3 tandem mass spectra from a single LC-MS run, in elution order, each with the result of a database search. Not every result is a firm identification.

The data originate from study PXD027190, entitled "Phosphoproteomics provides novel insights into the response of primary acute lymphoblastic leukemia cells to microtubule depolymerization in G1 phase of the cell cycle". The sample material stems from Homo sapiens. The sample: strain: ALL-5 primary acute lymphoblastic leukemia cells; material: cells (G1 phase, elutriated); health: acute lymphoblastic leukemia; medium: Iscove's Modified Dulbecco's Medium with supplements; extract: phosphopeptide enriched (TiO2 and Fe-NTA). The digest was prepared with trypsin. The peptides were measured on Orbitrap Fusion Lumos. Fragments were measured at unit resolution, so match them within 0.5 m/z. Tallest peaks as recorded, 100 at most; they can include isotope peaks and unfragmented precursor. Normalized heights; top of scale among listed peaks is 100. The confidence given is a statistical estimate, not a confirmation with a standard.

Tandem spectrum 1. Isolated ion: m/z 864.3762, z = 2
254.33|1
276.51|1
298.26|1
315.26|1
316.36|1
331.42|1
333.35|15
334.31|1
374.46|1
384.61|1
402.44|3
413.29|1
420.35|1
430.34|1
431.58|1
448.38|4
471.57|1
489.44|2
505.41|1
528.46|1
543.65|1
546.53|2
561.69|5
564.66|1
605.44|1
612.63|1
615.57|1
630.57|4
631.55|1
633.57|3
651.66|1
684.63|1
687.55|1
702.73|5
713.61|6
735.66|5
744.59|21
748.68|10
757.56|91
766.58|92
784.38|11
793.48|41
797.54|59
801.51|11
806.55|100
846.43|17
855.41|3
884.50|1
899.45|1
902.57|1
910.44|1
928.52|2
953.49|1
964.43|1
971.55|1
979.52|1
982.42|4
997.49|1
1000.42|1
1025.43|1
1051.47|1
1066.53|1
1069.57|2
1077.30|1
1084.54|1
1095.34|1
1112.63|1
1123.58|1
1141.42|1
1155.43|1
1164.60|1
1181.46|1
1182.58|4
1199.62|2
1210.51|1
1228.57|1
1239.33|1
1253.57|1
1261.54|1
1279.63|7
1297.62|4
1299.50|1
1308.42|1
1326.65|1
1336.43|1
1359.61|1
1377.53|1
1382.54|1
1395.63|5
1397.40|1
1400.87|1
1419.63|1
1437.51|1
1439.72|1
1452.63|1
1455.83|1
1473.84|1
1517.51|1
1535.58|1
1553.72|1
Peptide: [TMT6plex]-TASGSS[Phospho]VTS[Phospho]LDGTR
Posterior probability: 0.50
Close rivals: [TMT6plex]-TASGSS[Phospho]VT[Phospho]SLDGTR - 0.25; [TMT6plex]-TASGS[Phospho]SVTS[Phospho]LDGTR - 0.05
Species: Homo sapiens
Ions assigned (first sequence): 333.35 y3, 448.38 y4, 1182.58 y10, 402.44 b2, 489.44 b3, 633.57 b5, 1395.63 b11, 630.57 y6-H3PO4, 801.51 b7-H3PO4, 1297.62 b11-H3PO4, 1455.83 b13-H3PO4, 855.41 parent-H2O^2, 631.55 y6-H3PO4 isotope

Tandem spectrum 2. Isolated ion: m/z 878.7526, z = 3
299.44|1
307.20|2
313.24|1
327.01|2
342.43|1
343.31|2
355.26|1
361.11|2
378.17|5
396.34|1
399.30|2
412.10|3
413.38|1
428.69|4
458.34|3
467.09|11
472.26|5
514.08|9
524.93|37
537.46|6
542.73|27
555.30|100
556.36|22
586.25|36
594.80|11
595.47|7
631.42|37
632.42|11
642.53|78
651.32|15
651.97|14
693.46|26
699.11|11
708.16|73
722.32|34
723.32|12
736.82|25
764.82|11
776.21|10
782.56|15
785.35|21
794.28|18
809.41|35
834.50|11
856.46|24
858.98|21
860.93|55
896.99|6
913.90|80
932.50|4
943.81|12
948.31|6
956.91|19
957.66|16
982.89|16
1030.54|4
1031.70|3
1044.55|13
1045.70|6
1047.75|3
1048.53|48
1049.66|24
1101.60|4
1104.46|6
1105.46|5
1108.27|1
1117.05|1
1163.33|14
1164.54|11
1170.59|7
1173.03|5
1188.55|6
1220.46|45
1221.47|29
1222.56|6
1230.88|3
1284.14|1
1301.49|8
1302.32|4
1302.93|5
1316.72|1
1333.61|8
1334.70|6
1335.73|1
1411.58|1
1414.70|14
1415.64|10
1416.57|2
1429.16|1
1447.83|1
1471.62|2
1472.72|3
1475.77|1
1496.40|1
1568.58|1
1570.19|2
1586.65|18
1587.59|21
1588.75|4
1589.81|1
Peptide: [TMT6plex]-LC[Carbamidomethyl]QPQSTGSLLGDPAASS[Phospho]PPGER
Posterior probability: 0.98
Modifications: a TMT 6/10/11-plex tag on the N-terminus, carbamidomethylation on C2 and phosphorylation on S18
Monoisotopic mass: 2633.2359 Da
Bond coverage: 15 of 22
Species: Homo sapiens
Ions assigned: 458.34 y4, 555.30 y5, 722.32 y6, 809.41 y7, 1048.53 y10, 524.93 y10^2, 1163.33 y11, 1220.46 y12, 1333.61 y13, 343.31 b1, 631.42 b3, 856.46 b5, 1044.55 b7, 1101.60 b8, 1188.55 b9, 594.80 b9^2, 1301.49 b10, 651.32 b10^2, 1414.70 b11, 708.16 b11^2, 1471.62 b12, 736.82 b12^2, 1586.65 b13, 794.28 b13^2, 913.90 b16^2, 956.91 b17^2, 1230.88 b22^2, 782.56 y8-H3PO4, 1030.54 y10-H2O, 1170.59 b9-H2O, 699.11 b11-H2O^2, 556.36 y5 isotope, 632.42 b3 isotope, 723.32 y6 isotope, 1045.70 b7 isotope, 1049.66 y10 isotope, 1221.47 y12 isotope, 1302.32 b10 isotope, 1334.70 y13 isotope, 1415.64 b11 isotope, 1587.59 b13 isotope

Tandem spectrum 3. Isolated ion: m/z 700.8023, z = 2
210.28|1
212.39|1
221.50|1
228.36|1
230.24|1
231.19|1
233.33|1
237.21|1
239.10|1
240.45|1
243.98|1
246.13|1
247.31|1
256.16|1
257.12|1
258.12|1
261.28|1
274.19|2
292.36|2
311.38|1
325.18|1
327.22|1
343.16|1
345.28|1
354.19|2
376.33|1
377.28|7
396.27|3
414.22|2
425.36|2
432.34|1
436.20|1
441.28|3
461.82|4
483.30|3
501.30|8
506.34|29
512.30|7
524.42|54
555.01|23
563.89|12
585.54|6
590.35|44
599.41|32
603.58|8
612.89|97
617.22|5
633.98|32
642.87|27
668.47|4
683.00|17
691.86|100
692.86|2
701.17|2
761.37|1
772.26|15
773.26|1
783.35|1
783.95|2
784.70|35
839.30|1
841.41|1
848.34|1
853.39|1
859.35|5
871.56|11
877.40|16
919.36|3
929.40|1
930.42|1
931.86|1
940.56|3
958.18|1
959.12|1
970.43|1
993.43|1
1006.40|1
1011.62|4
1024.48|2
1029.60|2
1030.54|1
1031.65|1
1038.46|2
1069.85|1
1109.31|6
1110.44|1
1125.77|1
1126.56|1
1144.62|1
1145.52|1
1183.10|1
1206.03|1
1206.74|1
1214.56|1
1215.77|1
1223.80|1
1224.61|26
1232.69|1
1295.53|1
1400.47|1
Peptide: [TMT6plex]-FFPYSS[Phospho]ADAS
Posterior probability: 0.90
Close rivals: [TMT6plex]-FFPYS[Phospho]SADAS - 0.10
Modifications: a TMT 6/10/11-plex tag on the N-terminus and phosphorylation on S6
Monoisotopic mass: 1399.5900 Da
Bond coverage: 5 of 9
Species: Homo sapiens
Ions assigned (first sequence): 617.22 y6, 877.40 y8, 377.28 b1, 524.42 b2, 784.70 b4, 871.56 b5, 1224.61 b8, 274.19 y3-H2O, 512.30 y5-H2O, 859.35 y8-H2O, 506.34 b2-H2O, 603.58 b3-H2O, 940.56 b6-H3PO4, 1011.62 b7-H3PO4, 599.41 b9-H3PO4^2, 691.86 parent-H2O^2